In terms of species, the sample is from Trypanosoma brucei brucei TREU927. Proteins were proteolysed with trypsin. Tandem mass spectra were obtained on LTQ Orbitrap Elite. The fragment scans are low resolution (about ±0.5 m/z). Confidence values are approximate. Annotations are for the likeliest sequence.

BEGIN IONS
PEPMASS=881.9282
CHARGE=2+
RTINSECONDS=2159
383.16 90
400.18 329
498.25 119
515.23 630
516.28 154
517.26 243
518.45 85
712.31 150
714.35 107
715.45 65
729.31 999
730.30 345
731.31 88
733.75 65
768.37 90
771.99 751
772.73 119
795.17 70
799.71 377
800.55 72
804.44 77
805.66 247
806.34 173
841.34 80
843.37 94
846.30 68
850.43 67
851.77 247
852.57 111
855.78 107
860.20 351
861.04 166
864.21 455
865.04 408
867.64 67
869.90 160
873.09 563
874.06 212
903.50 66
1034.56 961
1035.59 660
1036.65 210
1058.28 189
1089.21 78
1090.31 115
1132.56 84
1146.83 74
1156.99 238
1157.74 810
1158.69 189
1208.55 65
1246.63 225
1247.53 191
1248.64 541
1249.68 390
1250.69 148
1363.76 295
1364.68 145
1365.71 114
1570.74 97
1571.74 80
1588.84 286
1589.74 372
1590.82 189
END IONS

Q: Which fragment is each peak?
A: 383.16 is b3-NH3, 400.18 is b3, 498.25 is b4-NH3, 515.23 is b4, 516.28 is b4 iso1, 517.26 is y4, 518.45 is y4 iso1, 712.31 is b6-NH3, 729.31 is b6, 730.30 is b6 iso1, 843.37 is b7-NH3, 860.20 is b7, 861.04 is b7 iso1, 873.09 is p-H2O++, 903.50 is y7, 1034.56 is y8, 1035.59 is y8 iso1, 1132.56 is y9-NH3, 1246.63 is b10, 1247.53 is b10 iso1, 1248.64 is y10, 1249.68 is y10 iso1, 1363.76 is y11, 1364.68 is y11 iso1, 1570.74 is b13-H2O, 1588.84 is b13

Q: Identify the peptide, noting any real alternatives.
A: RQDDVDMWAELTKR - 0.99